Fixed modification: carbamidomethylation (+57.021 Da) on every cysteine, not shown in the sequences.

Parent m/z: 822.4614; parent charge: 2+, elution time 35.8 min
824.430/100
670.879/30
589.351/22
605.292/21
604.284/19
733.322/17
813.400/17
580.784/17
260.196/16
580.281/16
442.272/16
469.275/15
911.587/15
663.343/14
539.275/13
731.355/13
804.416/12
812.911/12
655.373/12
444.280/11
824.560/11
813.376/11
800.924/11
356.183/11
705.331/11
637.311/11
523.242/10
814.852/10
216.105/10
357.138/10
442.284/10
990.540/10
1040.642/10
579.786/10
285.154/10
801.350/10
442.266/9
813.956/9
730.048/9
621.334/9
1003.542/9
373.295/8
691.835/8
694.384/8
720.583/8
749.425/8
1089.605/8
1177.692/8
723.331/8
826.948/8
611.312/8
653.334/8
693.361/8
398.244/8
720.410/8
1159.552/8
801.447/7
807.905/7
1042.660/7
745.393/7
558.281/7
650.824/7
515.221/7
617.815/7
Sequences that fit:
1. FGVYHESPQLILIK: 0.99
Calculated monoisotopic mass: 1642.9083 Da
Precursor error: -0.0 ppm
Intensity explained: 25%
Backbone bonds with an ion: 9 of 13
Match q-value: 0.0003
Measured neutral mass: 1642.908 Da
Residues the ladder does not order: F1-G2, P8-Q9, I13-K14
Ions assigned:
y11^2: 670.88
y10^2: 589.35
b5: 604.28
b6: 733.32
y2: 260.20
y8: 911.59
y7: 824.56
a6: 705.33
b9^2: 523.24
y9: 1040.64
b10^2: 579.79
precursor-NH3^2: 813.96
y10: 1177.69
y12^2: 720.41

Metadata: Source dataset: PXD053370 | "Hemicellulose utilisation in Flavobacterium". In terms of species, the sample is from Flavobacterium sp. F52. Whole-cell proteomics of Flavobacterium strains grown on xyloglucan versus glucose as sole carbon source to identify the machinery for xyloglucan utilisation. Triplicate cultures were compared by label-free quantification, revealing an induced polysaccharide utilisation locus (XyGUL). Recorded for this sample: strain: DSM2064 (UW101); material: whole cells; medium: minimal A medium with xyloglucan. Protein cleavage by trypsin. Spectrometer: Orbitrap Fusion.